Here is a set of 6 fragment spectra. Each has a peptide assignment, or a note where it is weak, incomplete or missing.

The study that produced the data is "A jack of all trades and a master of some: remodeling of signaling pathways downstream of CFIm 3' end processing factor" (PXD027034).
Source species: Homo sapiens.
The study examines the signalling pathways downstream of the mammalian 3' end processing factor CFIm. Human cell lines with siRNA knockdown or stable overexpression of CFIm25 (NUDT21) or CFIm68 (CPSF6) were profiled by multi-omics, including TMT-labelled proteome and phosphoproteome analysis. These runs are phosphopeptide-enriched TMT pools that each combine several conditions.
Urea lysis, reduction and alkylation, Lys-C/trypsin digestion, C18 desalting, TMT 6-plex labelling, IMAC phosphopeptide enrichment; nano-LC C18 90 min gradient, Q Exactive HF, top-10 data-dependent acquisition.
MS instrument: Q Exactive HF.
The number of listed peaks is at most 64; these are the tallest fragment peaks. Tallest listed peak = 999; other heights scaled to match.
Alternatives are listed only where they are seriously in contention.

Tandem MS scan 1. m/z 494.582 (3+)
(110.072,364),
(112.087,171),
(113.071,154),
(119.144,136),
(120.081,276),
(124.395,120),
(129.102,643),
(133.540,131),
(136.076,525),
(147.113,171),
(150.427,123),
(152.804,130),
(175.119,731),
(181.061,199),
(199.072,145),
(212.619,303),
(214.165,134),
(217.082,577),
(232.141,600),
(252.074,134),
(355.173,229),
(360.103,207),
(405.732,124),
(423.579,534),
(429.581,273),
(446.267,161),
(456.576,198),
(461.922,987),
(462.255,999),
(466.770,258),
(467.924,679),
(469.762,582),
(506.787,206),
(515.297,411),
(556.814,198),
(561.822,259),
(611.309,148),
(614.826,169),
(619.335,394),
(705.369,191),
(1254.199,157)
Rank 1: no peptide assigned

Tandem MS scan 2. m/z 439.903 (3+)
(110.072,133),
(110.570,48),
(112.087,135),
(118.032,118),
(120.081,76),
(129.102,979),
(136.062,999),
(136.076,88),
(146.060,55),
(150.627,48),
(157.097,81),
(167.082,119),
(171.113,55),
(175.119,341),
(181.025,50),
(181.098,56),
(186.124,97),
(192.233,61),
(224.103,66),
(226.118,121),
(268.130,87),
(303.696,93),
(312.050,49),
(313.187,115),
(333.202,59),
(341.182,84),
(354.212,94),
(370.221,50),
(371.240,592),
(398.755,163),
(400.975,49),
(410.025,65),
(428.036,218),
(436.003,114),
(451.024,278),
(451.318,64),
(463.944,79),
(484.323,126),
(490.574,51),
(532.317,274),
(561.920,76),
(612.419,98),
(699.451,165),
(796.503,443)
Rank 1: GVS[+79.9663]PTPSKIPVR, fairly high or GVSPT[+79.9663]PSKIPVR, very low
Localization is not certain.
PTMs: phosphorylation on S3; Bond coverage: 7 of 11; From protein: Tastin (TROAP, Q12815)
Peak assignments under the best match:
(110.072,133) unassigned,
(110.570,48) unassigned,
(112.087,135) R-NH3 immonium,
(118.032,118) unassigned,
(120.081,76) unassigned,
(129.102,979) a2,
(136.062,999) unassigned,
(136.076,88) unassigned,
(146.060,55) unassigned,
(150.627,48) unassigned,
(157.097,81) b2,
(167.082,119) unassigned,
(171.113,55) unassigned,
(175.119,341) y1,
(181.025,50) unassigned,
(181.098,56) unassigned,
(186.124,97) y3++,
(192.233,61) unassigned,
(224.103,66) unassigned,
(226.118,121) b3-H3PO4,
(268.130,87) unassigned,
(303.696,93) unassigned,
(312.050,49) unassigned,
(313.187,115) int(PSK),
(333.202,59) unassigned,
(341.182,84) unassigned,
(354.212,94) y3-NH3,
(370.221,50) unassigned,
(371.240,592) y3,
(398.755,163) y7++,
(400.975,49) unassigned,
(410.025,65) unassigned,
(428.036,218) unassigned,
(436.003,114) unassigned,
(451.024,278) unassigned,
(451.318,64) unassigned,
(463.944,79) unassigned,
(484.323,126) y4,
(490.574,51) unassigned,
(532.317,274) y10-H3PO4++,
(561.920,76) unassigned,
(612.419,98) y5,
(699.451,165) y6,
(796.503,443) y7

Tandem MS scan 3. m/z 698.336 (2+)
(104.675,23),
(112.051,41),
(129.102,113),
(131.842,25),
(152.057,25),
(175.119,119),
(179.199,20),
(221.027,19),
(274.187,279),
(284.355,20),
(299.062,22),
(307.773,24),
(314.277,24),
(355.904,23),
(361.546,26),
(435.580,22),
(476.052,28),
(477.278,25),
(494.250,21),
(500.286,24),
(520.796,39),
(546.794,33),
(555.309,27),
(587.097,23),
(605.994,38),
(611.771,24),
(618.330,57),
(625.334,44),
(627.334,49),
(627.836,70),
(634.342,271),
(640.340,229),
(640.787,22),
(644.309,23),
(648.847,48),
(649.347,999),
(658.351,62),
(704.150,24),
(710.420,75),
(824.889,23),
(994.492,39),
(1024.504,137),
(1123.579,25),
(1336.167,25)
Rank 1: TSS[+79.9663]SSRPLPEVR, medium or T[+79.9663]SSSSRPLPEVR, very low or TSSS[+79.9663]SRPLPEVR, very low or TS[+79.9663]SSSRPLPEVR, very low
Localization is not certain.
From protein: SH3 and PX domain-containing protein 2B (SH3PXD2B, A1X283)
Peak assignments under the best match:
(104.675,23) unassigned,
(112.051,41) unassigned,
(129.102,113) unassigned,
(131.842,25) unassigned,
(152.057,25) unassigned,
(175.119,119) y1,
(179.199,20) unassigned,
(221.027,19) unassigned,
(274.187,279) y2,
(284.355,20) unassigned,
(299.062,22) unassigned,
(307.773,24) unassigned,
(314.277,24) unassigned,
(355.904,23) unassigned,
(361.546,26) unassigned,
(435.580,22) unassigned,
(476.052,28) unassigned,
(477.278,25) y8++,
(494.250,21) unassigned,
(500.286,24) y4,
(520.796,39) y9++,
(546.794,33) unassigned,
(555.309,27) y10-H3PO4++,
(587.097,23) unassigned,
(605.994,38) unassigned,
(611.771,24) unassigned,
(618.330,57) unassigned,
(625.334,44) unassigned,
(627.334,49) unassigned,
(627.836,70) unassigned,
(634.342,271) unassigned,
(640.340,229) unassigned,
(640.787,22) unassigned,
(644.309,23) unassigned,
(648.847,48) unassigned,
(649.347,999) p-H3PO4++,
(658.351,62) unassigned,
(704.150,24) unassigned,
(710.420,75) y6,
(824.889,23) unassigned,
(994.492,39) unassigned,
(1024.504,137) b10-H3PO4,
(1123.579,25) b11-H3PO4,
(1336.167,25) unassigned

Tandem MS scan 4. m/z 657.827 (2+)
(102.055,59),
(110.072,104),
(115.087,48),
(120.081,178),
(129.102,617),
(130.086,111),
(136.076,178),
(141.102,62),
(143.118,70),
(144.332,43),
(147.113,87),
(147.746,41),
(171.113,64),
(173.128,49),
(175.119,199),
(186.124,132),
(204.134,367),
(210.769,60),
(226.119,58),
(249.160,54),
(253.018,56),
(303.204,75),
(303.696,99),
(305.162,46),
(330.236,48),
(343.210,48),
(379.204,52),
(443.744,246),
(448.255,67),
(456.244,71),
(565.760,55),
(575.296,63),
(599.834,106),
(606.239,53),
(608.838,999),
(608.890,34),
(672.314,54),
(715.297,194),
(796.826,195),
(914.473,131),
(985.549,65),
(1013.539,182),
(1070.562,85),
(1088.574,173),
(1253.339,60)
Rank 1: not identified

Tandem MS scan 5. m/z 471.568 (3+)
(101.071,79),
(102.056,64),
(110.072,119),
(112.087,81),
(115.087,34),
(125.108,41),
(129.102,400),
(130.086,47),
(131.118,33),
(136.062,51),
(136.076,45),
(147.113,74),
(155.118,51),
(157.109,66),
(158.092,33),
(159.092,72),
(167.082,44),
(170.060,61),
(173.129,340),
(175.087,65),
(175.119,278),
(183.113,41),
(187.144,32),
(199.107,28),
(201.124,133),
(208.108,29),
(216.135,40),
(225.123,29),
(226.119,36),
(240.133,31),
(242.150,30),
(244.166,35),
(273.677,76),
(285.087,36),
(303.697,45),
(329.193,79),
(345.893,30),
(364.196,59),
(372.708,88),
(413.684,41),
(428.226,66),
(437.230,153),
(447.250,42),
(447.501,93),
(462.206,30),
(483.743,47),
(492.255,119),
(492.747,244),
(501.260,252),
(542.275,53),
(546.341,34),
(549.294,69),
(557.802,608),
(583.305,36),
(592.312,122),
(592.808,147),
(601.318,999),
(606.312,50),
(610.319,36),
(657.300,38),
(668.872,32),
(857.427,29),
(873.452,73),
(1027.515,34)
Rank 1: LSLQES[+79.9663]ESKRR, medium or LSLQESES[+79.9663]KRR, very low
Localization is not certain.
From protein: Bromodomain adjacent to zinc finger domain protein 1A (BAZ1A, Q9NRL2)
Peak assignments under the best match:
(101.071,79) Q immonium,
(102.056,64) E immonium,
(110.072,119) unassigned,
(112.087,81) R-NH3 immonium,
(115.087,34) unassigned,
(125.108,41) unassigned,
(129.102,400) unassigned,
(130.086,47) unassigned,
(131.118,33) unassigned,
(136.062,51) unassigned,
(136.076,45) unassigned,
(147.113,74) unassigned,
(155.118,51) unassigned,
(157.109,66) y1-H2O,
(158.092,33) y1-NH3,
(159.092,72) unassigned,
(167.082,44) unassigned,
(170.060,61) unassigned,
(173.129,340) a2,
(175.087,65) unassigned,
(175.119,278) y1,
(183.113,41) b2-H2O,
(187.144,32) unassigned,
(199.107,28) unassigned,
(201.124,133) b2,
(208.108,29) unassigned,
(216.135,40) int(SK),
(225.123,29) unassigned,
(226.119,36) unassigned,
(240.133,31) unassigned,
(242.150,30) int(LQ),
(244.166,35) unassigned,
(273.677,76) y4++,
(285.087,36) unassigned,
(303.697,45) unassigned,
(329.193,79) y5-H2O++,
(345.893,30) unassigned,
(364.196,59) unassigned,
(372.708,88) y6-H3PO4++,
(413.684,41) unassigned,
(428.226,66) unassigned,
(437.230,153) y7-H3PO4++,
(447.250,42) unassigned,
(447.501,93) unassigned,
(462.206,30) unassigned,
(483.743,47) unassigned,
(492.255,119) unassigned,
(492.747,244) b9-H3PO4++,
(501.260,252) y8-H3PO4++,
(542.275,53) unassigned,
(546.341,34) y4,
(549.294,69) unassigned,
(557.802,608) y9-H3PO4++,
(583.305,36) unassigned,
(592.312,122) unassigned,
(592.808,147) unassigned,
(601.318,999) y10-H3PO4++,
(606.312,50) unassigned,
(610.319,36) unassigned,
(657.300,38) unassigned,
(668.872,32) unassigned,
(857.427,29) unassigned,
(873.452,73) y7-H3PO4,
(1027.515,34) unassigned

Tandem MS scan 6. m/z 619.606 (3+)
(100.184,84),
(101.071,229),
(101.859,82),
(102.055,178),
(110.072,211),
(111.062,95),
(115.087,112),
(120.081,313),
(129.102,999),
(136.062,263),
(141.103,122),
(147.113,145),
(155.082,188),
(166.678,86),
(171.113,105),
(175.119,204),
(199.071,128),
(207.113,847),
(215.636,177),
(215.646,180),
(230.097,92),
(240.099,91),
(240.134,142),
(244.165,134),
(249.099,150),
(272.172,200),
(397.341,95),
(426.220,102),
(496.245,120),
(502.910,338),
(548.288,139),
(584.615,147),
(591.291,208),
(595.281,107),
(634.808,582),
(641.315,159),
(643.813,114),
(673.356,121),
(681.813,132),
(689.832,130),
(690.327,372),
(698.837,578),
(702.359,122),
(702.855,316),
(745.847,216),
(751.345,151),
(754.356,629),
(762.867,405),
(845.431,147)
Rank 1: no confident match